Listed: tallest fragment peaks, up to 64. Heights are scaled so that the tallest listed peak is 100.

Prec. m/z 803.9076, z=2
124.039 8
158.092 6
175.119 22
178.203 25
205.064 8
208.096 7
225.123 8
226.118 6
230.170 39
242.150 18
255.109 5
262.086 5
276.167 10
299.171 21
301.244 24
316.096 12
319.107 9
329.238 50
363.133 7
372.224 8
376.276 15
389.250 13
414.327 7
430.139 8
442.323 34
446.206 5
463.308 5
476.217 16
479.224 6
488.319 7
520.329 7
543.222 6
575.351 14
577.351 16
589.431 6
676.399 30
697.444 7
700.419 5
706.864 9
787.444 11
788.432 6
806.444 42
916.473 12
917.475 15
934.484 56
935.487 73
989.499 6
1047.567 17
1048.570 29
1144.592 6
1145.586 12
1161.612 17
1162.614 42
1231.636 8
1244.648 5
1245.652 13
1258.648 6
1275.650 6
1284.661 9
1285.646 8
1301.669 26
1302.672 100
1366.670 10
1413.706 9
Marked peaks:
175.119 y1
276.167 y2
389.250 y3
488.319 y4
575.351 y5
676.399 y6
934.484 y8
1047.567 y9
1161.612 y10
242.150 b2
299.171 b3
446.206 b4
158.092 y1-NH3
372.224 y3-NH3
916.473 y8-H2O
1144.592 y10-NH3
1244.648 y11-CH4SO
1301.669 y12-CH4SO
225.123 b2-NH3
543.222 b5-NH3
319.107 internal GM(+15.99)N
Candidate: LQGM(+15.99)NLEETSVLTR
ID confidence: 0.99
Modifications: oxidation on M4 | Chemical formula: C66H115N19O25S | Error: -1.6 ppm | Share of listed intensity explained: 30% | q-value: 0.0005 | From protein: Thymidine phosphorylase (Tymp, Q99N42) | Neutral mass: 1605.801 Da

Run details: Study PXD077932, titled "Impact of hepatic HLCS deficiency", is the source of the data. Taxonomy: Mus musculus. Sample conditions: run type: fraction series; material: liver; genotype: Hlcs floxed; time: 24 h fasted; tmt mix: eGFP-injected control and iCre-injected Hlcs liver knockout; fraction: 13. Digest: trypsin. MS2 spectra: HCD, acquired on Orbitrap Fusion Lumos.